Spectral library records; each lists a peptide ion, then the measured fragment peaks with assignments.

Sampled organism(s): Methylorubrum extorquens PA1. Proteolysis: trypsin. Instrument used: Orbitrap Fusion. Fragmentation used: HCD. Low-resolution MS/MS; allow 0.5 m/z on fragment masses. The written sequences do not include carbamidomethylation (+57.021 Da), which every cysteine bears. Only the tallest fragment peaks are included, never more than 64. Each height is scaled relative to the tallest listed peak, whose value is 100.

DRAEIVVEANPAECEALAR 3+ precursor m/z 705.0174
141.1 [14%]
169.1 [11%]
183.2 [9%]
185.3 [10%]
207.1 [10%]
229.1 [12%]
246.1 [15%]
306.1 [30%]
343.0 [13%] [b6++]
359.2 [9%]
392.4 [14%] [b7++]
403.7 [9%]
412.4 [10%]
430.3 [19%] [y4]
446.3 [9%]
456.9 [21%] [b8++]
499.7 [26%]
508.8 [100%] [y9++]
510.0 [18%]
545.6 [15%]
557.3 [13%]
558.4 [13%]
565.8 [10%] [y10++]
585.4 [16%] [b5]
597.9 [12%] [b11++]
625.2 [28%]
651.5 [9%]
654.7 [18%]
656.4 [13%] [a6]
684.4 [51%] [b6]
685.4 [18%] [b6 M+1]
693.5 [11%]
719.4 [14%] [y6]
755.5 [14%]
756.5 [10%]
757.4 [11%]
762.7 [32%]
767.8 [14%]
783.5 [54%] [b7]
784.6 [17%] [b7 M+1]
791.3 [9%]
813.2 [38%]
848.5 [100%] [y7]
849.5 [18%] [y7 M+1]
850.3 [16%]
886.3 [11%] [y16++]
905.3 [11%]
912.6 [17%] [b8 or y17-H2O++]
913.6 [12%]
914.6 [10%]
919.5 [21%] [y8]
920.6 [13%] [y8 M+1]
983.6 [22%] [b9]
984.5 [15%] [b9 M+1]
992.6 [13%]
1000.5 [12%]
1016.6 [34%] [y9]
1017.5 [41%]
1080.5 [21%]
1086.6 [9%]
1097.6 [17%] [b10]
1098.7 [23%]
1142.4 [10%]
1250.8 [9%]
Chance of being right: 99%

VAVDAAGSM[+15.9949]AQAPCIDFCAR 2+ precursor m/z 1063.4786
129.1 [16%]
183.2 [15%]
200.2 [50%]
226.2 [11%]
228.0 [44%]
243.2 [13%]
261.0 [19%]
286.1 [23%]
288.3 [29%]
346.9 [14%]
357.2 [44%]
383.3 [15%]
385.2 [13%] [b4]
406.3 [11%] [y3]
427.3 [14%]
445.3 [16%]
456.1 [13%]
467.2 [16%]
471.2 [14%]
483.2 [12%]
543.3 [12%]
553.2 [11%] [y4]
557.5 [11%]
570.1 [18%]
605.3 [13%]
643.8 [13%]
668.3 [25%] [y5]
669.3 [12%] [y5 M+1]
681.5 [13%]
691.3 [12%]
728.2 [12%]
732.3 [16%]
747.8 [12%]
751.5 [11%]
781.4 [16%] [y6]
783.6 [16%]
802.8 [12%]
813.3 [11%]
816.8 [13%]
827.2 [19%]
842.8 [16%]
843.6 [17%]
864.2 [16%]
911.4 [13%]
915.6 [15%]
928.1 [15%]
932.6 [13%]
938.6 [11%]
940.5 [14%]
941.5 [11%]
942.8 [16%]
973.5 [27%]
1008.7 [15%]
1032.0 [14%]
1038.5 [100%] [y8]
1039.8 [40%]
1051.6 [11%]
1058.2 [12%]
1070.7 [14%]
1088.6 [12%] [b12]
1109.5 [38%] [y9]
1110.5 [15%] [y9 M+1]
1220.5 [19%]
1237.6 [18%] [y10]
Chance of being right: 99%